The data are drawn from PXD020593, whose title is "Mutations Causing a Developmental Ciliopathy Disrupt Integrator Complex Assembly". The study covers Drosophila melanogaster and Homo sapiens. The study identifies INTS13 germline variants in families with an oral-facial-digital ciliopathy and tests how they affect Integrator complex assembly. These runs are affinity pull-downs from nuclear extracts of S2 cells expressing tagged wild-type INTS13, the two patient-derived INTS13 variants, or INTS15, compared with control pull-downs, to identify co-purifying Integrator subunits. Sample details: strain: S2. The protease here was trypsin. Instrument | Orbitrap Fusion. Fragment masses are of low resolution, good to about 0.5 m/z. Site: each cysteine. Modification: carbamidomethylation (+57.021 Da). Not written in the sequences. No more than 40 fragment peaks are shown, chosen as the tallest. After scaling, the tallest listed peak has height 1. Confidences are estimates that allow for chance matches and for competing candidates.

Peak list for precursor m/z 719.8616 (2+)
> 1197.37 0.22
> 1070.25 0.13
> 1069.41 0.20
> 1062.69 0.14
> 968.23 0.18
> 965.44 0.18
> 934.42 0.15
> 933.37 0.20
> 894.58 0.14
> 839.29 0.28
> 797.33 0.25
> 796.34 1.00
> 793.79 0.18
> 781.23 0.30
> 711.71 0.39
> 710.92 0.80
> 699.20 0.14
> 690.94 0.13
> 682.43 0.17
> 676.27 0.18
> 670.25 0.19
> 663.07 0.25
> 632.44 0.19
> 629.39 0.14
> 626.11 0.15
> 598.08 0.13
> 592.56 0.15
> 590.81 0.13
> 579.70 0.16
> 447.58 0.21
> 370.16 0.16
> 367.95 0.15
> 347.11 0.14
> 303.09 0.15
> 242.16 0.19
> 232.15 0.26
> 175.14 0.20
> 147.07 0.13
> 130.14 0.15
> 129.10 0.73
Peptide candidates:
- IKQTEYSEIDGR (confident)
Mods: none
Calculated mass: 1437.7100 Da
Share of listed intensity explained: 31%
Backbone bonds with an ion: 8 of 11
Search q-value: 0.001
From protein: Lamin Dm0 (Lam, P08928)
Organism: Drosophila melanogaster
Residues the ladder does not order: I1-K2, S7-I9
Peak annotations: y1 at 175.14; y2 at 232.15; b2 at 242.16; y3 at 347.11; b3 at 370.16; y6 at 676.27; p-18^2 at 710.92; y7 at 839.29; y8 at 968.23; y9 at 1069.41; y9 13C at 1070.25; y10 at 1197.37